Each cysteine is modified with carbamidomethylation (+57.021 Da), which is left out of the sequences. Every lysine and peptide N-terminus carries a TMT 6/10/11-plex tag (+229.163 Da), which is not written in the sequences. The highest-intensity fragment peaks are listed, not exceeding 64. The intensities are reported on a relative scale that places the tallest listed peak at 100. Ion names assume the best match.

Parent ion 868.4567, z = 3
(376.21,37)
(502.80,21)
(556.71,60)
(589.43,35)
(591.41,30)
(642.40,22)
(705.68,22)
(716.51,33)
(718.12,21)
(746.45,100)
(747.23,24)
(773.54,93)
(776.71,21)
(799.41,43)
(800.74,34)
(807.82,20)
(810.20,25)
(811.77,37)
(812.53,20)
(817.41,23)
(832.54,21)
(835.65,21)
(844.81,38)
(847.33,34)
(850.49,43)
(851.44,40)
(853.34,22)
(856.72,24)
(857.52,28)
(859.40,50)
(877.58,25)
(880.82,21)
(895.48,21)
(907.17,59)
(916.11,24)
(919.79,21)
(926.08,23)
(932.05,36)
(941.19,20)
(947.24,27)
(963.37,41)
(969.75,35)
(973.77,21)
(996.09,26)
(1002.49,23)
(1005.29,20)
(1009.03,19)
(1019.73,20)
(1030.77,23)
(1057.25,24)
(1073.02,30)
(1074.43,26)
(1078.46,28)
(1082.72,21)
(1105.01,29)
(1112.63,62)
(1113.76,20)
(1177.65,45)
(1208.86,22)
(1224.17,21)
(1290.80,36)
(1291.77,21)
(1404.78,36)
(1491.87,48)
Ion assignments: y1 +K = 376.21 | y4 +PDQ = 716.51 | y5 +G = 773.54 | y8 +PLE = 1112.63 | b8 = 1078.46 | b9 +V = 1177.65 | b10 +L = 1290.80 | b11 +N = 1404.78 | b12 +S = 1491.87 | b12^2 = 746.45 | b15^2 +PLE = 916.11 | b15-18^2 = 907.17 | y8 13C = 1113.76 | b10 13C = 1291.77
Sequences that fit:
- DGYADIVDVLNSPLEGPDQK (99%)
PTMs: only the fixed ones
Molecular formula: C109[13C]8H185N25[15N]2O39
Calculated mass: 2602.3532 Da
Mass error: -1.9 ppm
Share of listed intensity explained: 32%
Order not shown by the fragments: D1-D8, P13-E15, P17-Q19

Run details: Sample origin: Homo sapiens. Enzymatic digestion was performed using trypsin. Fragmentation was carried out by CID, with Orbitrap Fusion Lumos as the instrument. Fragment masses are of low resolution, good to about 0.5 m/z.